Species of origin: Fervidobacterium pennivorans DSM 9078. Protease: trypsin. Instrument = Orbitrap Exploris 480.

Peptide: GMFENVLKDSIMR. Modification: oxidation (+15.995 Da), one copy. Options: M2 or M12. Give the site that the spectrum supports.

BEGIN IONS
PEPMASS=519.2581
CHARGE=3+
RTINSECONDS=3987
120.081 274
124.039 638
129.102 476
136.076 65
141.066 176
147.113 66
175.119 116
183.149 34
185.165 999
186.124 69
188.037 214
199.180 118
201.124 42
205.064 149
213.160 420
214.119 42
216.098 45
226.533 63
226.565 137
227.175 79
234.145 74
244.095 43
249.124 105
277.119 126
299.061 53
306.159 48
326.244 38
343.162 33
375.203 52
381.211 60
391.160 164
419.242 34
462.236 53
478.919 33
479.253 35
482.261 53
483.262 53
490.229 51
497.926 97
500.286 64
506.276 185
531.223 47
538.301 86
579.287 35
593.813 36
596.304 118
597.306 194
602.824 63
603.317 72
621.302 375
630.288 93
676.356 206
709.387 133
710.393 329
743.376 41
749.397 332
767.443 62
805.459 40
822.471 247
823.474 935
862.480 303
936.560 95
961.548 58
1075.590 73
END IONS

Localized to M2: GM(+15.99)FENVLKDSIMR. y5 at 621.302, y6 at 749.397 and y7 at 862.480: consistent with M2, not with M12.

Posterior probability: 99%
Assigned peaks:
175.119,y1
306.159,y2
419.242,y3
506.276,y4
621.302,y5
749.397,y6
375.203,y6^2+
862.480,y7
961.548,y8
1075.590,y9
538.301,y9^2+
602.824,y10^2+
676.356,y11^2+
205.064,b2
593.813,y10-H2O^2+
141.066,b2-CH4SO
531.223,b5-CH4SO
630.288,b6-CH4SO
743.376,b7-CH4SO
497.926,precursor-CH4SO^3+
343.162,int(ENV)
391.160,int(FEN)
490.229,int(FENV)
120.081,Imm-F
Likely also present: VILLNTFSK (2+, m/z 517.81): y1 147.113, b2 213.160, y2 234.145, b3 326.244, y3 381.211, y4 482.261, y5 596.304, y6 709.387, y7 822.471